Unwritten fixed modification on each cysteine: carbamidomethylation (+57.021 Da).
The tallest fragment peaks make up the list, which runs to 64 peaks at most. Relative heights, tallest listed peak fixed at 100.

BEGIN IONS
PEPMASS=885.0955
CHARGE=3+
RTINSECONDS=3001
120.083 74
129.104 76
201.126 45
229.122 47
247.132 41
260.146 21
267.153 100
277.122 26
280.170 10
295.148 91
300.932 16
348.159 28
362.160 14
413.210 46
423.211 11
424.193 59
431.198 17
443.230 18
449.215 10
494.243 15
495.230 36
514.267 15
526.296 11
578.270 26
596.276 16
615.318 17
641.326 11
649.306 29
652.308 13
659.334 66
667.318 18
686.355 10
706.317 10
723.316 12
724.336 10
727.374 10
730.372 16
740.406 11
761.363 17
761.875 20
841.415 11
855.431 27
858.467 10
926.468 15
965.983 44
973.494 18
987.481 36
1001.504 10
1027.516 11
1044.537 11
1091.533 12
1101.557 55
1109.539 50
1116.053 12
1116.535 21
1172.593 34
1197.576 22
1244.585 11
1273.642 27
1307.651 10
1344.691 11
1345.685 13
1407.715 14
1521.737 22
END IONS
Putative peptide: MKYDNAPLSIFEQEPTHYANER
Estimated confidence: very likely, 90%
Formula: C117H173N31O38S | Precursor error: +13.9 ppm | Explained intensity: 23% | Bonds covered: 9 of 21 | Order not shown by the fragments: D4-N5, P7-E12, P15-H17, Y18-R22
Interpreted peaks: 120.083 -> Imm-F; 1109.539 -> b19-H2O++; 965.983 -> y16++; 987.481 -> y8; 1197.576 -> y20++; 260.146 -> b2; 1116.535 -> y9; 494.243 -> y8++; 362.160 -> b6++; 652.308 -> y5; 1116.053 -> y19++; 723.316 -> b6; 423.211 -> b3; 841.415 -> y21+++; 1244.585 -> y10; 1001.504 -> y17++
Further peaks fit a co-eluting peptide: FFEATAGADKAPTVDLD, charge 2, m/z 884.44; its peaks: 247.132 -> y2; 295.148 -> b2; 424.193 -> b3; 495.230 -> b4; 596.276 -> b5; 659.334 -> y6; 667.318 -> b6; 724.336 -> b7; 730.372 -> y7; 858.467 -> y8; 973.494 -> y9; 1044.537 -> y10; 1101.557 -> y11; 1172.593 -> y12; 1273.642 -> y13; 1307.651 -> b13; 1344.691 -> y14; 1521.737 -> b15

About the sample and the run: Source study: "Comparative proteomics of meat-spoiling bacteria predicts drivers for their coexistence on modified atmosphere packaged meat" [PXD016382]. Experimental condition: material: bacterial cells; medium: meat simulation medium; time: exponential growth phase. Digestion enzyme: trypsin. Spectra from Q Exactive HF-X, fragmentation method HCD.